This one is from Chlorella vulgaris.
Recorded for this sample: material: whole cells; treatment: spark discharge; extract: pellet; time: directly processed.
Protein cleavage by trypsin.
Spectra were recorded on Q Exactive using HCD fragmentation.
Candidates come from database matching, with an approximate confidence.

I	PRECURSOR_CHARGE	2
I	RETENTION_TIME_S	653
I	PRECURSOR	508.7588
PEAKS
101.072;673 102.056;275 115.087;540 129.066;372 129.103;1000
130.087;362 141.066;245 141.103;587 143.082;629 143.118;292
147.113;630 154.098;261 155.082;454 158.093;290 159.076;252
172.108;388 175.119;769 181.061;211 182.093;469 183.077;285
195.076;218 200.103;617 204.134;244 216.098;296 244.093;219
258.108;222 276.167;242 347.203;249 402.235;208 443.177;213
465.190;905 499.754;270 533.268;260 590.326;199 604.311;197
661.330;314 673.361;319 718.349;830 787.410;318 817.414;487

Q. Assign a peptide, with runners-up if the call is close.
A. {"QAVGGAADTAR": 0.99}

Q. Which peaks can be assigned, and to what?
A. 101.072 = a1 | 158.093 = y1-17 | 172.108 = a2 | 175.119 = y1 | 182.093 = b2-18 | 183.077 = b2-17 | 200.103 = b2 | 258.108 = internal-AAD | 347.203 = y3 | 499.754 = p-18^2 | 533.268 = y5 | 604.311 = y6 | 661.330 = y7 | 718.349 = y8 | 817.414 = y9

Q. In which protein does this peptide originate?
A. Uncharacterized protein (D9Q98_008985, A0A9D4TGZ0), residues 465 to 475.

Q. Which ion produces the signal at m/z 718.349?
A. Identity of m/z 718.349: y8 - the last 8 residues (GGAADTAR), charge 1+.

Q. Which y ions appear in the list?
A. y1, y3, y5, y6, y7, y8 and y9.

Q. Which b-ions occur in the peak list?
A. b2.